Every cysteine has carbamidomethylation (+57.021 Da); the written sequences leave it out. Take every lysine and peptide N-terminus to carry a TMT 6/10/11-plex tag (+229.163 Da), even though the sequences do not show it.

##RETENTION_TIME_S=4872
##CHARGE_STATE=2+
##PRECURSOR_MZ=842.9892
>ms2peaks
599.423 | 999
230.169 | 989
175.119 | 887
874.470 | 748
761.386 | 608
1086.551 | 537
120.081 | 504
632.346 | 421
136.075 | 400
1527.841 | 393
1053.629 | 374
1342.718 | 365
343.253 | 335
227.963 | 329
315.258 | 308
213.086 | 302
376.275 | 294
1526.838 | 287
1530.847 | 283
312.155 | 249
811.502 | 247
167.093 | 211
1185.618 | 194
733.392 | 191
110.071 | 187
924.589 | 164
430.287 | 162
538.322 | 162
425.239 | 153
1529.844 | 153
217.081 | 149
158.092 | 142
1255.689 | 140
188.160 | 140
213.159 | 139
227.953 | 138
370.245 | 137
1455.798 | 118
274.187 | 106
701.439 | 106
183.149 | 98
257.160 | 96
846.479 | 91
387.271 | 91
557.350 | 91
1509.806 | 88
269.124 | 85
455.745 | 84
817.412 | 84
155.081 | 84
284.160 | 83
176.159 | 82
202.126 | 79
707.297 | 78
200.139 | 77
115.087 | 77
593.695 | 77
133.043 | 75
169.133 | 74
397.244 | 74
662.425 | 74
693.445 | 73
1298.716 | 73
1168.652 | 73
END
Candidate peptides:
#1 LSSDEIPDVILVR | 99%
Calculated monoisotopic mass: 1683.9610 Da; Matched intensity: 64%; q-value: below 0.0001; Order not shown by the fragments: P7-D8
Peak annotations: 158.092 is y(1)-17; 175.119 is y(1); 213.086 is int. PD; 213.159 is int. VI; 230.169 is whole tag; 257.160 is y(2)-17; 274.187 is y(2); 312.155 is int. PDV; 315.258 is a(1); 343.253 is b(1); 370.245 is y(3)-17; 387.271 is y(3); 425.239 is int. IPDV; 430.287 is b(2); 538.322 is int. PDVIL; 599.423 is y(5); 632.346 is b(4); 733.392 is a(5); 761.386 is b(5); 811.502 is y(7); 846.479 is a(6); 874.470 is b(6); 924.589 is y(8); 1053.629 is y(9); 1086.551 is b(8); 1168.652 is y(10); 1185.618 is b(9); 1255.689 is y(11); 1342.718 is y(12)

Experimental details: The sample was prepared from Drosophila melanogaster. Experimental condition: material: embryos; time: 18-24 h after egg laying; extract: anti-HA immunoprecipitation; mixed conditions: BRWD3-HA IP and Oregon-R control IP, 3 replicates each. Enzyme: trypsin. MS2 spectra: HCD, acquired on Orbitrap Fusion.